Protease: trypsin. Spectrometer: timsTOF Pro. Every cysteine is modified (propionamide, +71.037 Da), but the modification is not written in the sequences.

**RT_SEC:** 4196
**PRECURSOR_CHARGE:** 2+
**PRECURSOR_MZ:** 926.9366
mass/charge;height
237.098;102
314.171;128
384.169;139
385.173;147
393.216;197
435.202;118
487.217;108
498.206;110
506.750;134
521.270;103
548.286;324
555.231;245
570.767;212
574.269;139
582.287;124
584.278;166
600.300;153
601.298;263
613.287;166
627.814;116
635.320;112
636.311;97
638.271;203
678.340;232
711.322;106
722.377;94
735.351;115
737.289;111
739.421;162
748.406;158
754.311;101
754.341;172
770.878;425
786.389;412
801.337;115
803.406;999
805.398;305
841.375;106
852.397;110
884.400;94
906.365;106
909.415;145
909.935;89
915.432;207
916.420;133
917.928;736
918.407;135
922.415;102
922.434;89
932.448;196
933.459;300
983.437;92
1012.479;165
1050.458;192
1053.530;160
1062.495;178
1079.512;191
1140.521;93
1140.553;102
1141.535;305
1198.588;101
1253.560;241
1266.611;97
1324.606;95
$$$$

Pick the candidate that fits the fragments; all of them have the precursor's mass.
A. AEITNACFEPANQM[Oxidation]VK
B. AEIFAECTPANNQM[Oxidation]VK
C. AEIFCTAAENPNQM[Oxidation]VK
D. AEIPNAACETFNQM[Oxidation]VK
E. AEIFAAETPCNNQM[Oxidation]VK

A

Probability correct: 99%
Assignments: y3 393.22 | y4 521.27 | y5 635.32 | y7 803.41 | y8 932.45 | y9 1079.51 | y10 1253.56 | y11 1324.61 | b3 314.17 | b6 600.30 | b9 1050.46 | y7-NH3 786.39 | y8-NH3 915.43 | y9-NH3 1062.50 | y12-NH3 2+ 711.32 | b6-H2O 582.29 | parent-H2O 2+ 917.93 | parent-NH3 2+ 918.41